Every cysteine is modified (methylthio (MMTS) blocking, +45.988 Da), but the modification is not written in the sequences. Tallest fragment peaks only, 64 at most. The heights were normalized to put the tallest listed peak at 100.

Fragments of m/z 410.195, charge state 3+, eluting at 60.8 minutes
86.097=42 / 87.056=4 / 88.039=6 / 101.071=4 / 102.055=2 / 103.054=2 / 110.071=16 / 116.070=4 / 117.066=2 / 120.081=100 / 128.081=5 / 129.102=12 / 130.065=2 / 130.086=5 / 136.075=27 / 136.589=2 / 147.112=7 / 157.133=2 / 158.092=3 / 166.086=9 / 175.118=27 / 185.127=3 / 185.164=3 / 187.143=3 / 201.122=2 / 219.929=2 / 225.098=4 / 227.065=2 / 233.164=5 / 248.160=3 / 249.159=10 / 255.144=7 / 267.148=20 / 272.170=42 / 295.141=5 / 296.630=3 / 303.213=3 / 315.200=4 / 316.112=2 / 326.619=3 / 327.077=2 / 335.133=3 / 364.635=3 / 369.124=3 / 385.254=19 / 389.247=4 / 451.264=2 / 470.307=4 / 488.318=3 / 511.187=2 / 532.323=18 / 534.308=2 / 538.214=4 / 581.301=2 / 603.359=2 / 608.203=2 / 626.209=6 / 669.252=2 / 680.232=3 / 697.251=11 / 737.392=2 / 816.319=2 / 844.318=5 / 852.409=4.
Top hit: GSNHDDAFLPR
ID confidence: 0.99
Formula: C52H77N17O18 | Theoretical neutral mass: 1227.5632 Da | Backbone bonds with an ion: 6 of 10 | Source protein: Uncharacterized protein YPR148C (YPR148C, Q06523) | Taxon: Saccharomyces cerevisiae | Order not shown by the fragments: G1-D5
Fragment assignments:
86.097=42 "imm(L/I)" / 87.056=4 "imm(N)" / 88.039=6 "imm(D)" / 101.071=4 "unassigned" / 102.055=2 "unassigned" / 103.054=2 "unassigned" / 110.071=16 "imm(H)" / 116.070=4 "unassigned" / 117.066=2 "a2" / 120.081=100 "imm(F)" / 128.081=5 "unassigned" / 129.102=12 "unassigned" / 130.065=2 "unassigned" / 130.086=5 "unassigned" / 136.075=27 "unassigned" / 136.589=2 "y2^2" / 147.112=7 "unassigned" / 157.133=2 "unassigned" / 158.092=3 "y1-NH3" / 166.086=9 "unassigned" / 175.118=27 "y1" / 185.127=3 "unassigned" / 185.164=3 "unassigned" / 187.143=3 "unassigned" / 201.122=2 "unassigned" / 219.929=2 "unassigned" / 225.098=4 "unassigned" / 227.065=2 "unassigned" / 233.164=5 "unassigned" / 248.160=3 "unassigned" / 249.159=10 "unassigned" / 255.144=7 "y2-NH3" / 267.148=20 "unassigned" / 272.170=42 "y2" / 295.141=5 "unassigned" / 296.630=3 "unassigned" / 303.213=3 "unassigned" / 315.200=4 "unassigned" / 316.112=2 "unassigned" / 326.619=3 "unassigned" / 327.077=2 "unassigned" / 335.133=3 "unassigned" / 364.635=3 "unassigned" / 369.124=3 "unassigned" / 385.254=19 "y3" / 389.247=4 "unassigned" / 451.264=2 "unassigned" / 470.307=4 "unassigned" / 488.318=3 "unassigned" / 511.187=2 "b5" / 532.323=18 "y4" / 534.308=2 "unassigned" / 538.214=4 "unassigned" / 581.301=2 "unassigned" / 603.359=2 "y5" / 608.203=2 "b6-H2O" / 626.209=6 "b6" / 669.252=2 "a7" / 680.232=3 "unassigned" / 697.251=11 "b7" / 737.392=2 "unassigned" / 816.319=2 "a8" / 844.318=5 "b8" / 852.409=4 "unassigned".

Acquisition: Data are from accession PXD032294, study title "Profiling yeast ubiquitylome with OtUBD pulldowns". Sample organism: Saccharomyces cerevisiae. enzyme=trypsin. The data come from Q Exactive.